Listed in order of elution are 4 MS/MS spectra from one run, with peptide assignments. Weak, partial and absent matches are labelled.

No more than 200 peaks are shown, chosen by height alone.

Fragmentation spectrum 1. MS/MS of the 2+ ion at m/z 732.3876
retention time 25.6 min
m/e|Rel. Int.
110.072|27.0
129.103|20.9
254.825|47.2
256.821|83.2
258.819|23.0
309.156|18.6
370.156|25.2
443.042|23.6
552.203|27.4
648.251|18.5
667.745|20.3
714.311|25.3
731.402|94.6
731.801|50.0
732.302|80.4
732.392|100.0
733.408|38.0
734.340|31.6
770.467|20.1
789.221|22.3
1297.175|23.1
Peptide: unknown

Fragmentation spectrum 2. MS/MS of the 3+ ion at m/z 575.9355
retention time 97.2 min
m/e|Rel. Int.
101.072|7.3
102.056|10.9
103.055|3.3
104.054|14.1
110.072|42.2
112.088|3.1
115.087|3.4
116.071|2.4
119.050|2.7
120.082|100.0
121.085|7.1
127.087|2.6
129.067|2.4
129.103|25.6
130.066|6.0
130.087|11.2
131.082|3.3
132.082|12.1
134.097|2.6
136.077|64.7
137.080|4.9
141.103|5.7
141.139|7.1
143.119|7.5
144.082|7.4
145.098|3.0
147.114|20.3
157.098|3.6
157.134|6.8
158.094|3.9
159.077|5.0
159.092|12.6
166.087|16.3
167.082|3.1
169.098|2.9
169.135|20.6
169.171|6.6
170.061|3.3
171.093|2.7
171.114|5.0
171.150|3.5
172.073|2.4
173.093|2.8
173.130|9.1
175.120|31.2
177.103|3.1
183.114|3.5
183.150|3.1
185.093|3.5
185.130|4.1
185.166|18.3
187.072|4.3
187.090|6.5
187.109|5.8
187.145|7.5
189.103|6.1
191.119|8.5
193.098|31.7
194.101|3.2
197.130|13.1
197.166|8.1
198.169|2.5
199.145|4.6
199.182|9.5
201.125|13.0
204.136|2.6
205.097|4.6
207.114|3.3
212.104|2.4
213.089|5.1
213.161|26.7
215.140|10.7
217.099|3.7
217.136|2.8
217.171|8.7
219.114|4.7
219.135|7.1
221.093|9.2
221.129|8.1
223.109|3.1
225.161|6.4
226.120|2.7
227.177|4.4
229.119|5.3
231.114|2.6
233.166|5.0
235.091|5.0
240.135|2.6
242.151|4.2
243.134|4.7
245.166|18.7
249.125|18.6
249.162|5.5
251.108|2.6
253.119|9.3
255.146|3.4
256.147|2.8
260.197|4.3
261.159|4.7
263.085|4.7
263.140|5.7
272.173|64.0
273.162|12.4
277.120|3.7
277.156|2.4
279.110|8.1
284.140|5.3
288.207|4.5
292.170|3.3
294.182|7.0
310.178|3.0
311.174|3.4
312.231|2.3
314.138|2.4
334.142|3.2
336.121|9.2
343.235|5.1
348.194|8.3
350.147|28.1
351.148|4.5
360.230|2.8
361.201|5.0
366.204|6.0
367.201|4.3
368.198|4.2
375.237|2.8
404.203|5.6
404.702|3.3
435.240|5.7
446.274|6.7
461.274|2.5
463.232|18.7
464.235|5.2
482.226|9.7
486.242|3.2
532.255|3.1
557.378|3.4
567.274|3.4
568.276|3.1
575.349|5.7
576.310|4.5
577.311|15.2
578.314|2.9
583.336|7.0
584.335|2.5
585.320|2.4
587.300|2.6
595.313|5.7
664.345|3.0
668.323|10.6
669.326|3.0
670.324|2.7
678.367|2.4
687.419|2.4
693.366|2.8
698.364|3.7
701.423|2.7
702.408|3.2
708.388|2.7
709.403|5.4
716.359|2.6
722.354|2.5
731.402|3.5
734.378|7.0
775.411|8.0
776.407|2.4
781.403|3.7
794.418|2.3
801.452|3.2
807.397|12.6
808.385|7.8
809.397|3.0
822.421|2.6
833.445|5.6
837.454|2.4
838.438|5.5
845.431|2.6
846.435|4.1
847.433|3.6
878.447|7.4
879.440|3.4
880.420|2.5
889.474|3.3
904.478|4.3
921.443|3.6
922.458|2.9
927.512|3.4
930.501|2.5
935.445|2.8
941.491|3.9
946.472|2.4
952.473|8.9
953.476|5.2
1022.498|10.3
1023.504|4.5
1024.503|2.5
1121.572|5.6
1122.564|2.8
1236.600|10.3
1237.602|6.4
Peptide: unidentified

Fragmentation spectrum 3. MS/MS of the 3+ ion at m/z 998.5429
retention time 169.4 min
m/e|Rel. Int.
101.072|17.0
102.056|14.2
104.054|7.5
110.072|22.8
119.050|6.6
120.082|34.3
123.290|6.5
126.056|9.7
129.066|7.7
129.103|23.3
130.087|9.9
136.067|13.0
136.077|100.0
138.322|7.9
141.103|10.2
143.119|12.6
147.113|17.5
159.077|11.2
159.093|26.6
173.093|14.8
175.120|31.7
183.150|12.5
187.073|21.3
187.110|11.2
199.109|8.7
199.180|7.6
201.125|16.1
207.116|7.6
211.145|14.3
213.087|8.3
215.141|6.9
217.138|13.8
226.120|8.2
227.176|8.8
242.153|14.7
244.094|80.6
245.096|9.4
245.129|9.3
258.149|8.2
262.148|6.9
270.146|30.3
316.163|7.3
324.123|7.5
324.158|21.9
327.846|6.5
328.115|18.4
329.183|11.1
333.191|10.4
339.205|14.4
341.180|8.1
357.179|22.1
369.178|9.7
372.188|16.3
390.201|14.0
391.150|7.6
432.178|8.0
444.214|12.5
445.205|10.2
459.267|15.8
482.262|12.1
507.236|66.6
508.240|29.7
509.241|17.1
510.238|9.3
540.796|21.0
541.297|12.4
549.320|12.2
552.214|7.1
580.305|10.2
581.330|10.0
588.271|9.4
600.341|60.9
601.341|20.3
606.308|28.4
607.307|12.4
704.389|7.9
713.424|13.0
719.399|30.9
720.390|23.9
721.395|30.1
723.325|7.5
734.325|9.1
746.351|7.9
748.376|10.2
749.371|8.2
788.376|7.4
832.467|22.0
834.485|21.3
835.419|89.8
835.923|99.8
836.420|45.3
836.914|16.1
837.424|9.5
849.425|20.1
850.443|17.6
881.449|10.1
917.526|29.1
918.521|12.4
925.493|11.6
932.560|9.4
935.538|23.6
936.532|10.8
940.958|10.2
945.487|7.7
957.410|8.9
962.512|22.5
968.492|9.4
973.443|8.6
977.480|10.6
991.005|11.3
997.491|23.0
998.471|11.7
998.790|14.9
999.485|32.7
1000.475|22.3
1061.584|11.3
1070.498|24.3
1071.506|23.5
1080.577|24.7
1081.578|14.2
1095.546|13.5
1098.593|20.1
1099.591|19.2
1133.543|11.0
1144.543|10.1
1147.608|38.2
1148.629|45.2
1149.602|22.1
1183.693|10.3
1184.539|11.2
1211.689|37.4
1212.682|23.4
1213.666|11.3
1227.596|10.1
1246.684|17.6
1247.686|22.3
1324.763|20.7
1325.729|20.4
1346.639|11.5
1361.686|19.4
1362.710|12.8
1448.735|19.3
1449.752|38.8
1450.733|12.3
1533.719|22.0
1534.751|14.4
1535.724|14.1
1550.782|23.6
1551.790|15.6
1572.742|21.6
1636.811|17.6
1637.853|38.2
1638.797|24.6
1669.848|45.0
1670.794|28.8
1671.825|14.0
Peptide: LGQHITALTYLLPPEWTNTMLPLQDK
Confidence: fairly confident, 90%
PTMs: none; Elemental formula: C138H217N33O39S; Calculated mass: 2992.5732 Da; Share of listed intensity explained: 36%; Backbone bonds with an ion: 11 of 25; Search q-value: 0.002; Source protein: ABC1 atypical kinase-like domain-containing protein (CAALFM_C501490CA, A0A1D8PN63); Protein positions: 169-194
Peak identities: immonium Y (136.08), y(14) 2+ iso1 (835.92), y(14) 2+ (835.42), y(5) (600.34), y(14) 2+ iso2 (836.42), y(14) (1669.85), b(11) (1211.69), b(7) (721.40), b(9)-H2O (917.53), immonium W (159.09), y(18) 2+ (1080.58), b(9) (935.54), b(11) iso1 (1212.68), y(1)-H2O (129.10), immonium H (110.07), internal PPE (324.16), b(8) (834.49), b(10)-H2O 2+ (540.80), b(12) (1324.76), y(5) iso1 (601.34), b(10) (1098.59), b(10) iso1 (1099.59), y(1) (147.11), immonium Q (101.07), y(3)-H2O (372.19), b(9)-H2O 2+ (459.27), internal PLQ (339.21), immonium E (102.06), y(3) (390.20), y(6) (713.42), a(2) (143.12), b(9)-H2O iso1 (918.52), b(10)-H2O 2+ iso1 (541.30), b(5) (549.32), a(11) (1183.69), y(1)-NH3 (130.09), internal PPEW (510.24), b(7)-NH3 (704.39), immonium M (104.05)
Apparently also in the isolation window: DAGLSTSDVSEVILVGGMSR (2+), giving y(1) (175.12), b(2) (187.07), b(3) (244.09), b(4) (357.18), b(5) (444.21), y(5) (507.24), y(6) (606.31), y(12) (1246.68)

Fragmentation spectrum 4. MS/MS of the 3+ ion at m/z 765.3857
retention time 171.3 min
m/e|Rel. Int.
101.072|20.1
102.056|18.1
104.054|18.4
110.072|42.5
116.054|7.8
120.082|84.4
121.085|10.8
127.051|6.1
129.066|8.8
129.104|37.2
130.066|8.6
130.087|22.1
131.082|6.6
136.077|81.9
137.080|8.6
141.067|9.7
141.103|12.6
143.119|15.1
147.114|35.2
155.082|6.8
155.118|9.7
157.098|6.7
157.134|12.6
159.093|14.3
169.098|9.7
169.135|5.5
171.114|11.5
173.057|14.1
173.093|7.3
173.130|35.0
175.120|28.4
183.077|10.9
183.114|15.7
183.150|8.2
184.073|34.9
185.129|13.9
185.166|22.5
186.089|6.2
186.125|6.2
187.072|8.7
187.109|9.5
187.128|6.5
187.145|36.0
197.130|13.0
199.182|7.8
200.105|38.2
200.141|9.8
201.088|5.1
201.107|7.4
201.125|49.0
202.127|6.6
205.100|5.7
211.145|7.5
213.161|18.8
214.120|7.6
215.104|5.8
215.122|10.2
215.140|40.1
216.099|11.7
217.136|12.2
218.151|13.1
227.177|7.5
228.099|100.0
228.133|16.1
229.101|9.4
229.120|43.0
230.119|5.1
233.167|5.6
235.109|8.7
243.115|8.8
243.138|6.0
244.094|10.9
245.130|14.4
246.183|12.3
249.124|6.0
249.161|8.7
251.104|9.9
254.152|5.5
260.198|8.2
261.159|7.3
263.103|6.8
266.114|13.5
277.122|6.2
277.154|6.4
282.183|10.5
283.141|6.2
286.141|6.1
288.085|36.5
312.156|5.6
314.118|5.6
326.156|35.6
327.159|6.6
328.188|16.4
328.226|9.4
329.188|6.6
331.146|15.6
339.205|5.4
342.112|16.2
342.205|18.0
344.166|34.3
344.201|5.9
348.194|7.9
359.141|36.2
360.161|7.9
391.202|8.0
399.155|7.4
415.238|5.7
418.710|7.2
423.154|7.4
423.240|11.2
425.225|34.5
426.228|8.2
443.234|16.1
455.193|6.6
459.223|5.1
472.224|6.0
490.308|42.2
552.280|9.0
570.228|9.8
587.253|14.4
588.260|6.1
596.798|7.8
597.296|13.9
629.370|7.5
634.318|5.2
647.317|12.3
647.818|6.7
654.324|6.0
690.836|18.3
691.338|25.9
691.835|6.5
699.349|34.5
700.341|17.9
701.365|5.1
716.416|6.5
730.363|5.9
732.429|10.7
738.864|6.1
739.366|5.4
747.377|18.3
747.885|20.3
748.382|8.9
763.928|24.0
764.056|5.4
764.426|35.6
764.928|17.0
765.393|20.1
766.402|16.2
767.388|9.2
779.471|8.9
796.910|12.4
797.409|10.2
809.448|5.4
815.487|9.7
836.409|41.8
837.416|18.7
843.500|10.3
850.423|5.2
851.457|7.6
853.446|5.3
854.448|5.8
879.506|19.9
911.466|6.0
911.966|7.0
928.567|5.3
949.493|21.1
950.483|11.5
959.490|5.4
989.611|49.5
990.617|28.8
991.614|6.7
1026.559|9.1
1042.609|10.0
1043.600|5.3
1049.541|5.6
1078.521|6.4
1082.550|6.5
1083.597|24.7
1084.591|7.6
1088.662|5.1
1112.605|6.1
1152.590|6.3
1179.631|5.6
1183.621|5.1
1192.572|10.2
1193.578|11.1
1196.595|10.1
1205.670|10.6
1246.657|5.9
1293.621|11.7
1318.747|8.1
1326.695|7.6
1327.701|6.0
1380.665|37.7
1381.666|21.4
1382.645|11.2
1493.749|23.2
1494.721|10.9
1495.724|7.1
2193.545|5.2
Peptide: not identified

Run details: Source species: Candida albicans. Experimental condition: material: isolated mitochondria; extract: FASP trypsin digest. Cleavage enzyme: trypsin. The spectra come from LTQ Orbitrap Elite, and fragmentation was by HCD.